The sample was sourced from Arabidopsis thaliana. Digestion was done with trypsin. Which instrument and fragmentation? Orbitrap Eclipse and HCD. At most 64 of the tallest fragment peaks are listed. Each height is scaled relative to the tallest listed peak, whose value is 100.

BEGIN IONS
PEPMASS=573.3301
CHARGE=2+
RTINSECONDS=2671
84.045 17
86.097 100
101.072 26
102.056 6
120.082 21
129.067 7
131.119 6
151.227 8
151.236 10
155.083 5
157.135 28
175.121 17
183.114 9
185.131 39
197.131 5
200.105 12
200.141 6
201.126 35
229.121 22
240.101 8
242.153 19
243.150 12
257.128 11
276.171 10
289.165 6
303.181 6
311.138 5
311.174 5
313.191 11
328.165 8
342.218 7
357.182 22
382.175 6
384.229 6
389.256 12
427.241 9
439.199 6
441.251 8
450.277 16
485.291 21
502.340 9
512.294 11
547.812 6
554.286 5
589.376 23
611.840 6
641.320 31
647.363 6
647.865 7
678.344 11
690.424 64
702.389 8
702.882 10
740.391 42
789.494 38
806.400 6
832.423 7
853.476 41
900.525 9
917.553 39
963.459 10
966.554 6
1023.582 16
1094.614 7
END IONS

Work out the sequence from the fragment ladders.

The precursor at m/z 573.3301, charge 2+, has a neutral mass of 1144.646 Da.

The y ladder begins at 19.018 (water plus a proton) and is read from the C-terminus:
y1 175.121: +156.103 = R
y2 276.171: +101.050 = T
y3 389.256: +113.085 = L/I
y4 502.340: +113.084 = L/I
y5 589.376: +87.036 = S
y6 690.424: +101.048 = T
y7 789.494: +99.070 = V
y8 917.553: +128.059 = Q
Delta (MH+ - last y): 228.10 = tentatively D + L/I, or E + V, or M + P, or N + N, order unknown

The b series is read from the N-terminus and starts from a proton (1.007):
b2 229.121: +228.114 = tentatively D + L/I, or E + V, order unknown
b3 357.182: +128.061 = Q

So far the sequence reads <gap 228.114>QVTSLLTR, with masses in place of the unread parts. Each L may be isoleucine.

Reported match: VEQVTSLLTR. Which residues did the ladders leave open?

- VE: calculated 228.111, observed 228.114
Its calculated mass is 1144.645 Da, and the precursor gives 1144.646.

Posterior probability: 0.99
Fragment assignments: 84.045 imm(E-H2O) | 86.097 imm(L/I) | 101.072 imm(Q) | 102.056 imm(E) | 175.121 y1 | 201.126 a2 | 229.121 b2 | 276.171 y2 | 357.182 b3 | 389.256 y3 | 450.277 y8-H2O++ | 502.340 y4 | 589.376 y5 | 690.424 y6 | 740.391 b7-NH3 | 789.494 y7 | 853.476 b8-NH3 | 900.525 y8-NH3 | 917.553 y8
Another precursor seems to contribute: IAIQAGAAGIIVSNHGAR (3+, m/z 573.66): 185.131 b2 | 303.181 y3 | 554.286 y5 | 641.320 y6 | 1023.582 y10 | 1094.614 y11